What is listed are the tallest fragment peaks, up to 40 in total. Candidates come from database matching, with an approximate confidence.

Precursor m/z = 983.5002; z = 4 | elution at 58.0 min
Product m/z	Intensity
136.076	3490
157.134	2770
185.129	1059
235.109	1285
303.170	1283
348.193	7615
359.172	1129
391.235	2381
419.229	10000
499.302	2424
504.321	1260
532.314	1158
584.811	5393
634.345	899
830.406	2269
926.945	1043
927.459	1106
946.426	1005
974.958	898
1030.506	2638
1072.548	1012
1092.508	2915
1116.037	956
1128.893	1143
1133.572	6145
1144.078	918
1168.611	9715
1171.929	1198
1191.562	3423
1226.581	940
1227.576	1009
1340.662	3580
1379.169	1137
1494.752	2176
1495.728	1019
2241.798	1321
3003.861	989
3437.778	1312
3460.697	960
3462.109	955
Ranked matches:
  ALYAIPGLDYVSHEDILPYTSTDQVPIQHELFER picked at isotope +1 [0.60]
Observed mass: 3929.972 Da (M+1 peak)
Matched peaks: 136.076: immonium Y, 157.134: a2, 185.129: b2, 235.109: int YA, 348.193: b3, 391.235: a4, 419.229: b4, 504.321: a5, 532.314: b5, 584.811: y9++, 634.345: y10++, 830.406: y6, 1030.506: y17++, 1133.572: y29+++, 1168.611: y9

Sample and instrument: The sample material stems from Homo sapiens. The digesting enzyme was trypsin. Dissociation method: HCD.